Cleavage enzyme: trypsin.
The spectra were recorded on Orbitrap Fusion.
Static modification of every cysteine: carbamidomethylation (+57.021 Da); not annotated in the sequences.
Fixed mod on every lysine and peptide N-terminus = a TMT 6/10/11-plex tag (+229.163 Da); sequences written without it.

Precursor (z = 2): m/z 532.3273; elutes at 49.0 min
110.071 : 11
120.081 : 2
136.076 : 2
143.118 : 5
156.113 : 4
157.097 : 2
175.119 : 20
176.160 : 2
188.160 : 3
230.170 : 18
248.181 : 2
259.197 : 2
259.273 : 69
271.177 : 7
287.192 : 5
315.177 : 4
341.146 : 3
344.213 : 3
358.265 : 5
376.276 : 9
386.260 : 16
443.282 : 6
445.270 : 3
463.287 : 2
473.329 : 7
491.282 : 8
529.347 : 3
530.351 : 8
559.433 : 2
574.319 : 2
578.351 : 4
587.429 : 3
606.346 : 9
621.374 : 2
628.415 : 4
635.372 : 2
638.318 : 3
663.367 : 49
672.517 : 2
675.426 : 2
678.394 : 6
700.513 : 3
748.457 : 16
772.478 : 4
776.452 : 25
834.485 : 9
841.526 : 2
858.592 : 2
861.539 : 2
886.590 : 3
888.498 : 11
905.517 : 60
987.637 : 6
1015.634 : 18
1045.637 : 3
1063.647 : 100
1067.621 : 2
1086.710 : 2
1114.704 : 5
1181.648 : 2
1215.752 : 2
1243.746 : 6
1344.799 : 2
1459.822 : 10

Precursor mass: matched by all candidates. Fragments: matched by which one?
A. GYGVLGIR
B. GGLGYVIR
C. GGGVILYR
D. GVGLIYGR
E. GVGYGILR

It is E, GVGYGILR.

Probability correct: 99%
Peak identities: 1063.647 prec, 663.367 b5, 776.452 b6, 175.119 y1, 230.170 whole tag, 748.457 a6, 386.260 b2, 606.346 b4, 271.177 y2-NH3, 443.282 b3, 678.394 y6, 287.192 b1, 358.265 a2, 578.351 a4, 136.076 imm(Y), 635.372 a5, 259.197 a1, 621.374 y5
Probably mixed in: KIWEVETDHGPK [z=4] - 376.276 y1, 473.329 y2, 530.351 y3, 700.513 b2, 886.590 b3, 1015.634 b4, 1114.704 b5, 1243.746 b6, 1344.799 b7, 1459.822 b8